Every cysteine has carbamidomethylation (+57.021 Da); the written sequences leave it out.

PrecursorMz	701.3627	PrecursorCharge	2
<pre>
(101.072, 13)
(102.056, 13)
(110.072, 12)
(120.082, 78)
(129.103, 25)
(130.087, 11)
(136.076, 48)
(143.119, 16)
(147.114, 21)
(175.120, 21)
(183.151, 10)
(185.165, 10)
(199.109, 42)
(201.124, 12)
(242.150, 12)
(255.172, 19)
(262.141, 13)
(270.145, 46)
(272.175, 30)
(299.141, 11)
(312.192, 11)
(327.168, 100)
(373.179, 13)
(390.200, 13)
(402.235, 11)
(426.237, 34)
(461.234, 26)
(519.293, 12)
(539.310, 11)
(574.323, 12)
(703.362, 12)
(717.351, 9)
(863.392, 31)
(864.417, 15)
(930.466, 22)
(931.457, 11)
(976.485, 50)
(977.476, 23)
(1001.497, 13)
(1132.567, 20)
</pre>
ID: [Formyl]-VAAGVLCELAQDK 90%
PTMs: formylation on the N-terminus; Formula: C59H100N16O21S; Calculated mass: 1400.6970 Da; Error: +9.9 ppm; Explained intensity: 54%; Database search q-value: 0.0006
Peaks accounted for: imm. Q 101.072, imm. E 102.056, y1-H2O+ 129.103, y1-NH3+ 130.087, y1+ 147.114, b2+ 199.109, a3+ 242.150, y2+ 262.141, b3+ 270.145, b4+ 327.168, y3+ 390.200, b5+ 426.237, y4+ 461.234, y5+ 574.323, y6+ 703.362, y7+ 863.392, y8+ 976.485, y10+ 1132.567

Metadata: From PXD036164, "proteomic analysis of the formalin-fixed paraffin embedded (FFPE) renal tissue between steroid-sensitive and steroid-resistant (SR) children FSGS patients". The sample under study is from Homo sapiens. Sample details: material: kidney biopsy, formalin-fixed paraffin-embedded; clinical group: focal segmental glomerulosclerosis (children). The digestion used trypsin. Measured on Q Exactive HF (HCD).